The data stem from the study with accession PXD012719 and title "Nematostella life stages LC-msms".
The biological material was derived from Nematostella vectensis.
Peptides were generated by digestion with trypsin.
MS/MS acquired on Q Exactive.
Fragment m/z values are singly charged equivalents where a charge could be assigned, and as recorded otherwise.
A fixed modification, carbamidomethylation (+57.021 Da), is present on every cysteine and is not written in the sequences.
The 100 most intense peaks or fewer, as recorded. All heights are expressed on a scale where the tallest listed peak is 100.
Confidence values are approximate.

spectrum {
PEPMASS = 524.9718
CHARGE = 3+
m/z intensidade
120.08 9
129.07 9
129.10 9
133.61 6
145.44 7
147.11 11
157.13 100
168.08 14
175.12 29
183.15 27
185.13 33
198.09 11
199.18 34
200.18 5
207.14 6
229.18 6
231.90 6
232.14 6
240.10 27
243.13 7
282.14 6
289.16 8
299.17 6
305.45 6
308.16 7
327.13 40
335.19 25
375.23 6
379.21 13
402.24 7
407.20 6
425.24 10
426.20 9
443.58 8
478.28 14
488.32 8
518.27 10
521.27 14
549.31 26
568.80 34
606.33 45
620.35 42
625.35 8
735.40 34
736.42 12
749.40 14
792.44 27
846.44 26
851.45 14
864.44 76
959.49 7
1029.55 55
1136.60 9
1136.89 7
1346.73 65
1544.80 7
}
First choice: LLPLTWHSHISLR
Confidence in the match: very high
Mods: none
Formula: C74H117N21O17
Theoretical neutral mass: 1571.8936 Da
Mass error: -0.0 ppm
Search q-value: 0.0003
Observed mass: 1571.894 Da
Fragment annotation: y(11) 1346.73 | a(2) 199.18 | y(9)(2+) 568.80 | y(1) 175.12 | y(8)(2+) 518.27 | y(7)(2+) 425.24 | y(9) 1136.60 | y(4) 488.32 | y(10)(2+) 625.35 | y(3) 375.23 | a(2) iso1 200.18